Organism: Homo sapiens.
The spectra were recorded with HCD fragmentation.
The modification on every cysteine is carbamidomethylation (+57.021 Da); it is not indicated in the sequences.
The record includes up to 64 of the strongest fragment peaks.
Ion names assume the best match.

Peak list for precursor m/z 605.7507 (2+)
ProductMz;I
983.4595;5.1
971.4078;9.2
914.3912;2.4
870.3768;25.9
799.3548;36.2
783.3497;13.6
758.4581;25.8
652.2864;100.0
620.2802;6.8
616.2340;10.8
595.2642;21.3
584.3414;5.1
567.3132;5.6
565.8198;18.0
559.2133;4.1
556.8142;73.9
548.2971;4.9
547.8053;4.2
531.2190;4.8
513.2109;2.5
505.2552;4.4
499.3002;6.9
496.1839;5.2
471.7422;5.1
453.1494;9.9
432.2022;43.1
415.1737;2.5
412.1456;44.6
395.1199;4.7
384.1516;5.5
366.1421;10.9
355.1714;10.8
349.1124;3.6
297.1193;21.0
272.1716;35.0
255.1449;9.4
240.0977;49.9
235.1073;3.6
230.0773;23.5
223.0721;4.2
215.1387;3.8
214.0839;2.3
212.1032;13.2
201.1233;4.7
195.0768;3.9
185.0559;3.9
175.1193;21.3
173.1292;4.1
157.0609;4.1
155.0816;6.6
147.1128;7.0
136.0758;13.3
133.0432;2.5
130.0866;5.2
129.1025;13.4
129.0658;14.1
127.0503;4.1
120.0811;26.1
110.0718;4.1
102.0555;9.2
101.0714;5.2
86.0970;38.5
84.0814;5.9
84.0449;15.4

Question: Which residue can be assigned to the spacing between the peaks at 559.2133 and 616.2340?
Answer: Measured gap 57.0207 versus residue mass 57.0215: a match to glycine (G).

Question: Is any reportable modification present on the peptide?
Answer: Yes, list cyclisation to pyroglutamate on the N-terminus.

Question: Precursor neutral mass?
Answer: 1209.487 Da = 2 × (m/z − 1.00728).

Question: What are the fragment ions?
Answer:
| m/z | ion |
|---|---|
| 175.12 | y1+ |
| 272.17 | y2+ |
| 432.20 | y3+ |
| 595.26 | y4+ |
| 652.29 | y5+ |
| 799.35 | y6+ |
| 971.41 | y8+ |
| 240.10 | b2+ |
| 297.12 | b3+ |
| 412.15 | b4+ |
| 559.21 | b5+ |
| 616.23 | b6+ |
| 255.14 | y2-NH3+ |
| 415.17 | y3-NH3+ |
| 223.07 | b2-NH3+ |
| 395.12 | b4-NH3+ |
| 84.04 | a1+ |
| 212.10 | a2+ |
| 384.15 | a4+ |
| 531.22 | a5+ |
| 101.07 | Q immonium |
| 120.08 | F immonium |
| 133.04 | C(cam) immonium |
| 136.08 | Y immonium |

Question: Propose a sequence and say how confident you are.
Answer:
- [-17.0265]-QQGDFGYCPR (confidence 99%)

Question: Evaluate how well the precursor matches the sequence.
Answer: Computed m/z 605.7509, giving -0.4 ppm error.